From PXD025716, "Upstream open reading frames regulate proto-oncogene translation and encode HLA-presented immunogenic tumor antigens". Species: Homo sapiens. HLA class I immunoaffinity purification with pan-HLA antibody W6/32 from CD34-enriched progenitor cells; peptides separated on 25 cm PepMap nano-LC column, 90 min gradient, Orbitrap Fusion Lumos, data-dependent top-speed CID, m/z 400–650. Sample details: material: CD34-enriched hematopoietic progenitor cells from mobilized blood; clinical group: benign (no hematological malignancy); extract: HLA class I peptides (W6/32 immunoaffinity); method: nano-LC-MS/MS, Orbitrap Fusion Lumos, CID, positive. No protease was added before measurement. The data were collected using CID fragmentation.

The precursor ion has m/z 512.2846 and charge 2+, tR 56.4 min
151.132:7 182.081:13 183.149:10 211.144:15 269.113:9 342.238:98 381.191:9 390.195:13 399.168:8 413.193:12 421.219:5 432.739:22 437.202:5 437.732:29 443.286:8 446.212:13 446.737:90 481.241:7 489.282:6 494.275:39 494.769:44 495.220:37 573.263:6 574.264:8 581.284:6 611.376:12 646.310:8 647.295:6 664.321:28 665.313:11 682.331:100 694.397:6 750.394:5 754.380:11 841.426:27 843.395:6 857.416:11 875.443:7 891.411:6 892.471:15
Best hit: QHFPATPLL (prob. 99%)
Mods: none; Calculated monoisotopic mass: 1022.5549 Da; Precursor error: -0.3 ppm; Bonds covered: 5 of 8; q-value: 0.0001; Species: Homo sapiens; Precursor neutral mass: 1022.555 Da; Order not shown by the fragments: Q1-F3, P4-A5
Ions assigned: y3+ at 342.238 | y4+ at 443.286 | y6+ at 611.376 | b3+ at 413.193 | b5+ at 581.284 | b6+ at 682.331 | b7++ at 390.195 | b8+ at 892.471 | b8++ at 446.737 | b6-H2O+ at 664.321 | b7-H2O++ at 381.191 | b8-NH3+ at 875.443 | b8-H2O++ at 437.732 | internal PL-CO at 183.149 | internal PL at 211.144